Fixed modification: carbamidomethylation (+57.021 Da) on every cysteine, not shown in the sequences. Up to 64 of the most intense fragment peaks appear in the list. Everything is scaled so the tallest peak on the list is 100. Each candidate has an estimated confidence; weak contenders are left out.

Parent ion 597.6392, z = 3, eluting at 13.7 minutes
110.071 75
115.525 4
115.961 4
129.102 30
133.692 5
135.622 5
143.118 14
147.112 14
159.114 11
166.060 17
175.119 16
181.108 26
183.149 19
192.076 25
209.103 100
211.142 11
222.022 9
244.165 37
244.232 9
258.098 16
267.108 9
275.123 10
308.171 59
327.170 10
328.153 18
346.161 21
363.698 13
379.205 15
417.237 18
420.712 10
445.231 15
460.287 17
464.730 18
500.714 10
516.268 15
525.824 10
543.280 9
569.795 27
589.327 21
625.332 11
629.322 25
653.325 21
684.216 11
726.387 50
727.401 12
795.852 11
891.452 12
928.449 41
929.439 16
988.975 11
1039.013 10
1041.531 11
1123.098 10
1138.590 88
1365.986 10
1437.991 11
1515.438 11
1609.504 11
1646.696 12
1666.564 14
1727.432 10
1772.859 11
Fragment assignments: 209.103 -> b2+; 1138.590 -> y10+; 110.071 -> H immonium; 308.171 -> b3+; 726.387 -> y6+; 928.449 -> y8+; 569.795 -> y10++; 181.108 -> a2+; 629.322 -> y11-H2O++; 589.327 -> y5+; 346.161 -> int(AHH); 653.325 -> b6+; 183.149 -> int(PI-CO); 464.730 -> y8++; 460.287 -> y4+; 175.119 -> y1+; 516.268 -> b5+; 379.205 -> b4+; 445.231 -> int(HVAH); 363.698 -> y6++; 1041.531 -> y9+; 211.142 -> int(PI); 625.332 -> a6+; 327.170 -> b6++; 275.123 -> int(HH); 267.108 -> int(HE)
Rank 1: AHVAHHPISDHEATLR - 0.99
PTMs: none | Theoretical neutral mass: 1789.8972 Da | Explained intensity: 62% | Cleavages seen: 11 of 15 | Residues whose order the peaks leave open: A1-H2, S9-D10, A13-L15

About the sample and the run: Experimental condition: run type: standard. Fragmented using HCD. Sample: chemically synthesised peptides.